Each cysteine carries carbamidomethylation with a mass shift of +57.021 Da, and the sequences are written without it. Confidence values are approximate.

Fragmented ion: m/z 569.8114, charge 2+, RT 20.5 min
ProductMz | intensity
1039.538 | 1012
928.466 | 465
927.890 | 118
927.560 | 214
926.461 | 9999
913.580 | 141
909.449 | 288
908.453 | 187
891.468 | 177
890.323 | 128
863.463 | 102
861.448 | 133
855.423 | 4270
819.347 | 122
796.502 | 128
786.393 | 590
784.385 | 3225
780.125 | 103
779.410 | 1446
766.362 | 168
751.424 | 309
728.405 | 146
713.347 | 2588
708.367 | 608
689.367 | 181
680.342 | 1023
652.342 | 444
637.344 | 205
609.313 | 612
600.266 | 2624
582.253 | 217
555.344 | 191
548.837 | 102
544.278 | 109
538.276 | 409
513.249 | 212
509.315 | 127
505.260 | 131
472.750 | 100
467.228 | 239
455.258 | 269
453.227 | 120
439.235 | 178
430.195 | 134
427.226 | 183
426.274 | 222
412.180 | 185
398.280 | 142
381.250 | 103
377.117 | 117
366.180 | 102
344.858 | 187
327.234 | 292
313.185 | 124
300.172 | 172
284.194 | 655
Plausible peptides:
1. VIAAAISEHVE (prob. 0.99)
Molecular formula: C50H83N13O17
Theoretical neutral mass: 1137.6030 Da
Precursor error: +4.6 ppm
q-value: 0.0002
Termini: one end was not made by the enzyme
Residues the ladder does not order: S7-E11
Fragment annotation:
600.266  y(5)
713.347  y(6)
784.385  y(7)
855.423  y(8)
926.461  y(9)
1039.538  y(10)
284.194  b(3)
426.274  b(5)
366.180  y(3)-H2O
582.253  y(5)-H2O
766.362  y(7)-H2O
908.453  y(9)-H2O
398.280  a(5)
467.228  internal ISEH

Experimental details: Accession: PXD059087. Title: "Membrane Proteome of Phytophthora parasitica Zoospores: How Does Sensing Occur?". Organism: Phytophthora nicotianae. Recorded for this sample: material: zoospore flagella membrane fraction; time: zoospore stage; medium: V8 liquid medium, then 2% water agar for 7 days, zoospores released in water; extract: membrane-enriched (Mem-PER), SDS-PAGE gel band in-gel tryptic digest. Proteins were proteolysed with trypsin. Data acquired on timsTOF Pro.